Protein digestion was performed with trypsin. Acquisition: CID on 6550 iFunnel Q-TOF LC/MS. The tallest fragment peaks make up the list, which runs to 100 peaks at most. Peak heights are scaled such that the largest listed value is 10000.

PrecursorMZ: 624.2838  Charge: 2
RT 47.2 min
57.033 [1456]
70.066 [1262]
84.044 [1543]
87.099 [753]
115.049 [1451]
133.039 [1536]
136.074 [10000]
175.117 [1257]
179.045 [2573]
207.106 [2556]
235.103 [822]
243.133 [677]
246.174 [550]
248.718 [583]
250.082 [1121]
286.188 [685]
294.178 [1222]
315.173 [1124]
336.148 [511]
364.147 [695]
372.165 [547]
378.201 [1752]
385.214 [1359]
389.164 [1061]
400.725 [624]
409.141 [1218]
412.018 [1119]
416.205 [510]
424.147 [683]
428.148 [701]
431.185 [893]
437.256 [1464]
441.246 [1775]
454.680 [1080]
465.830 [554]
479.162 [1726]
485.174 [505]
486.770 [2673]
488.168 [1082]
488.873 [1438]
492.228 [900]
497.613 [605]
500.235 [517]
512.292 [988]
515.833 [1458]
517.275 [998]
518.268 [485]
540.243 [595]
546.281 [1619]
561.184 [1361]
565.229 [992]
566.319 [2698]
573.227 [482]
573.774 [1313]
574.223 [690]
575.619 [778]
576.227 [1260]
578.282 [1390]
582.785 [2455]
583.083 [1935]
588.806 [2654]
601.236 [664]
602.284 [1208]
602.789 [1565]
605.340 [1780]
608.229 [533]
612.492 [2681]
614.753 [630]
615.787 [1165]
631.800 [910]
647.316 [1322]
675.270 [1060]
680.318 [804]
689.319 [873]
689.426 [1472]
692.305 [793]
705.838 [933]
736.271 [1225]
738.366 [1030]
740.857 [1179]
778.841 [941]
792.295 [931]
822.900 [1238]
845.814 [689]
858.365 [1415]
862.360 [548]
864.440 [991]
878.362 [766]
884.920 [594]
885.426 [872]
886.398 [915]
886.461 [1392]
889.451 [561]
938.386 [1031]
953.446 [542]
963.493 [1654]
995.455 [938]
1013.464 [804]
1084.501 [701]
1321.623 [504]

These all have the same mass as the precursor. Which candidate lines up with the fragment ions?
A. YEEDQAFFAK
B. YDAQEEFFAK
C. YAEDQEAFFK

Result: C, YAEDQEAFFK.

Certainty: 99%
Fragment annotation:
- 84.044: Imm-E-H2O
- 136.074: Imm-Y
- 235.103: b2
- 294.178: y2
- 336.148: a3
- 364.147: b3
- 441.246: y3
- 512.292: y4
- 736.271: b6
- 995.455: y8-H2O
- 1013.464: y8
- 1084.501: y9